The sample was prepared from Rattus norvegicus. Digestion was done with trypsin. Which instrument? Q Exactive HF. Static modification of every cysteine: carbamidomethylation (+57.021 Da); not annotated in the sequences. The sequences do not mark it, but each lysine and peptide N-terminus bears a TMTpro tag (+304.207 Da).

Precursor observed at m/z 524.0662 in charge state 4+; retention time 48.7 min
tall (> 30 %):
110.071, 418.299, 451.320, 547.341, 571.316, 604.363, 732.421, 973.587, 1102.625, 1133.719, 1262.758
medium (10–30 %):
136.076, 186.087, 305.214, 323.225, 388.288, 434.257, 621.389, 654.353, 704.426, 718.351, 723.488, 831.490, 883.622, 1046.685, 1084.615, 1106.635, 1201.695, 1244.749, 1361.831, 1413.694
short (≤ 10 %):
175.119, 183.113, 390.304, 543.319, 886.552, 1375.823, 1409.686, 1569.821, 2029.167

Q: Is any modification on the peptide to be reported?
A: Modifications to report: none.

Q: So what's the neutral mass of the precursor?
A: The neutral mass is 2092.236 Da, from (m/z − 1.00728) × 4.

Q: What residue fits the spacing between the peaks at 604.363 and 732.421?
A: Gap 128.058: glutamine (Q), residue mass 128.059.

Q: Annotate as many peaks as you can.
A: b4 at 732.421, y4 at 1133.719, y5 at 1262.758, b2 at 547.341, b1 at 418.299, y1 at 451.320, b3 at 604.363, y2 at 883.622, y3 at 1046.685, intact tag at 305.214, Imm-Y at 136.076, a4 at 704.426, y6 at 1361.831, y5-H2O at 1244.749, b5 at 831.490, int(GQ) at 186.087, a1 at 390.304

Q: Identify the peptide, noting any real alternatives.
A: LEGQVESYKK, probability 99%

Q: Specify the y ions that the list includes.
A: y1, y2, y3, y4, y5 and y6.

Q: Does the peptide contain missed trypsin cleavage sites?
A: The count is 1, after K9.

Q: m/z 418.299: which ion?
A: That peak, m/z 418.299, is b1: the first residue (L), charge 1+.

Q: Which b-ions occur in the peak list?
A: b1, b2, b3, b4 and b5.